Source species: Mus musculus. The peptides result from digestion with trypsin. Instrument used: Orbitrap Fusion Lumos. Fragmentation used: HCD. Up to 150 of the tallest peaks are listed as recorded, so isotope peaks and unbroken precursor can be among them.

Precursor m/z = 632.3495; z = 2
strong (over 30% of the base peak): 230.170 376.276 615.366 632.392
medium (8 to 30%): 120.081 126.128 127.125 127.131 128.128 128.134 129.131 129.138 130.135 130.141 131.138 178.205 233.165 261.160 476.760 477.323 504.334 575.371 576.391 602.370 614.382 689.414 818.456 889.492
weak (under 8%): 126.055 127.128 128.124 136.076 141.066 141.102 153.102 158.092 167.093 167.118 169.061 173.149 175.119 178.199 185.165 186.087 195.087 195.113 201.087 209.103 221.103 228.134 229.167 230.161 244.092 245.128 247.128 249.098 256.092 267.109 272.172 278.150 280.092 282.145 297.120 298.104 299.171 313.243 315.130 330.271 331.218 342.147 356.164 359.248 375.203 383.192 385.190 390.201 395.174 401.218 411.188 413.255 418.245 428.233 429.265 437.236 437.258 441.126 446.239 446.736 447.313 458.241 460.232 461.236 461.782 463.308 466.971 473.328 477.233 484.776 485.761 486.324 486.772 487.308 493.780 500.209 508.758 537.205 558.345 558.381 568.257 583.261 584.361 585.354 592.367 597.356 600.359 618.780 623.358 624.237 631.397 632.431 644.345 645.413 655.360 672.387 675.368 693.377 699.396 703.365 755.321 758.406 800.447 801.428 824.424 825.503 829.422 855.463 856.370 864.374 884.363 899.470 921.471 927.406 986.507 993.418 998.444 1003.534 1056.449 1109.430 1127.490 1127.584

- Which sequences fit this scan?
  1. FLNAENAQK[TMT6plex] [99%]

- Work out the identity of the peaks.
  376.276 is y1 | 504.334 is y2 | 575.371 is y3 | 689.414 is y4 | 818.456 is y5 | 889.492 is y6 | 1003.534 is y7 | 261.160 is b2 | 375.203 is b3 | 446.239 is b4 | 359.248 is y1-NH3 | 486.324 is y2-H2O | 487.308 is y2-NH3 | 558.345 is y3-NH3 | 672.387 is y4-NH3 | 800.447 is y5-H2O | 801.428 is y5-NH3 | 401.218 is y5-NH3²⁺ | 986.507 is y7-NH3 | 428.233 is b4-H2O | 233.165 is a2 | 418.245 is a4 | 158.092 is internal NA-CO | 186.087 is internal NA | 201.087 is internal AE | 228.134 is internal LN | 244.092 is internal EN | 297.120 is internal NAE-H2O | 299.171 is internal LNA | 315.130 is internal NAE | 120.081 is imm. F | 230.170 is tag ion | 126.128 is reporter ion | 127.125 is reporter ion | 127.128 is reporter ion | 127.131 is reporter ion | 128.124 is reporter ion | 128.128 is reporter ion | 128.134 is reporter ion | 129.131 is reporter ion | 129.138 is reporter ion | 130.135 is reporter ion | 130.141 is reporter ion | 131.138 is reporter ion

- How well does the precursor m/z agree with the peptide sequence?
  m/z calculated: 632.3484. Resulting error: +1.8 ppm.

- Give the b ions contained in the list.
  b2, b3 and b4.

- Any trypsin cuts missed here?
  No missed sites.